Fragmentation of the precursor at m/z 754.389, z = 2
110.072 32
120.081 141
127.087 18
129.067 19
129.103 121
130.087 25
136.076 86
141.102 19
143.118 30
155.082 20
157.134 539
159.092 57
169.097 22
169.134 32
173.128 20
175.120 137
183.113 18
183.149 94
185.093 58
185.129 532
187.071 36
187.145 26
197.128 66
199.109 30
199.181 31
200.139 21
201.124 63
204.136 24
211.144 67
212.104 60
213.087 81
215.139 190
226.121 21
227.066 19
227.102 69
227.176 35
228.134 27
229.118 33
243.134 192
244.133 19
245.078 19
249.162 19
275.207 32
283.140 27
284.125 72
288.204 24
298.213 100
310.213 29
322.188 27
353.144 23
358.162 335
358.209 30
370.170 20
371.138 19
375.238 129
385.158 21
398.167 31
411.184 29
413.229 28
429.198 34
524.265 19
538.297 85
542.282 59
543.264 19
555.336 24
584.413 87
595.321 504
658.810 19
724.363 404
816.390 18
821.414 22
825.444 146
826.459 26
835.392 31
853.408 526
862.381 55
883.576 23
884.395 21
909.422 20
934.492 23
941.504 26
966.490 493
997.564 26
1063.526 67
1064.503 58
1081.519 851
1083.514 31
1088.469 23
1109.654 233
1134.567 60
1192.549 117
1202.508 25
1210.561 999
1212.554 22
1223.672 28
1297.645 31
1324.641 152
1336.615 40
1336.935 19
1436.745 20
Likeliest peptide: AIIEDLEEGYSLR
Conf.: firm
Mods: none; Monoisotopic mass: 1506.7566 Da; Intensity explained: 69%; Precursor neutral mass: 1506.763 Da; Order taken from the database: A1-I2
Assigned peaks: 136.076 is Y immonium; 157.134 is a2; 173.128 is internal SL-CO; 175.120 is y1; 183.113 is internal SL-H2O; 185.129 is b2; 187.071 is internal EG; 199.181 is internal II-CO; 201.124 is internal SL; 215.139 is internal IE-CO; 227.066 is internal ED-H2O; 227.176 is internal II; 229.118 is internal DL; 243.134 is internal IE; 245.078 is internal ED; 288.204 is y2; 298.213 is b3; 358.162 is internal IED; 358.209 is y3-NH3; 375.238 is y3; 429.198 is internal LEEG; 538.297 is y4; 542.282 is b5; 595.321 is y5; 724.363 is y6; 835.392 is y7-H2O; 853.408 is y7; 966.490 is y8; 1081.519 is y9; 1192.549 is y10-H2O; 1210.561 is y10

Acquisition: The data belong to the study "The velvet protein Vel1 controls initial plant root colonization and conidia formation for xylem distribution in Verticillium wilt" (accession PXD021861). Taxon: Verticillium dahliae JR2. Experimental condition: strain: JR2; material: mycelium; medium: potato dextrose medium; time: 72 h growth; extract: GFP-Trap affinity pull-down. Proteins were subjected to digestion with trypsin. The instrument used was Q Exactive HF. The software merged each recognised isotope cluster into one peak at charge 1.